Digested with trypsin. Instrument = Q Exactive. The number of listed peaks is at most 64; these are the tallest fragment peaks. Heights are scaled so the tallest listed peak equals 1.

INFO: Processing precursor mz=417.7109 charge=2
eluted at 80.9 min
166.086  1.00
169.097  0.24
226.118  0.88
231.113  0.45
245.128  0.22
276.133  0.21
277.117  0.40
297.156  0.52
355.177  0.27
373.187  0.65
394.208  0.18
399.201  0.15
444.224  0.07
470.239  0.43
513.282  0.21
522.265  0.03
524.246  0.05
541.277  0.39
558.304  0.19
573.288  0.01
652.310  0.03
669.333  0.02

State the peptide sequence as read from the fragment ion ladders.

Precursor neutral mass is 833.407 Da (m/z 417.7109, charge state 2+).

For the b series, read from the N-terminus and start from a proton (1.007):
b2 245.128: +244.121 = a gap, perhaps F + P, or L/I + M
b3 373.187: +128.059 = Q
b4 470.239: +97.052 = P
b5 541.277: +71.038 = A
b6 669.333: +128.056 = Q
From the end of the b ladder to the whole peptide (MH+, less water): 147.07 = F

Result: <244.121>QPAQF, incomplete where a mass is shown.

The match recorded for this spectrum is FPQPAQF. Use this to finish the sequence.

The gap of 244.121 is FP, calculated 244.121.
Total: 833.407 Da calculated, 833.407 Da from the precursor.

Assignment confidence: almost certain, 98%
Interpreted peaks: 166.086 -> y1 | 245.128 -> b2 | 373.187 -> b3 | 470.239 -> b4 | 541.277 -> b5 | 669.333 -> b6 | 276.133 -> y2-18 | 277.117 -> y2-17 | 444.224 -> y4-18 | 355.177 -> b3-18 | 524.246 -> b5-17 | 652.310 -> b6-17 | 513.282 -> a5 | 169.097 -> int(PA) | 226.118 -> int(PQ) | 297.156 -> int(QPA) | 394.208 -> int(PQPA) | 522.265 -> int(PQPAQ)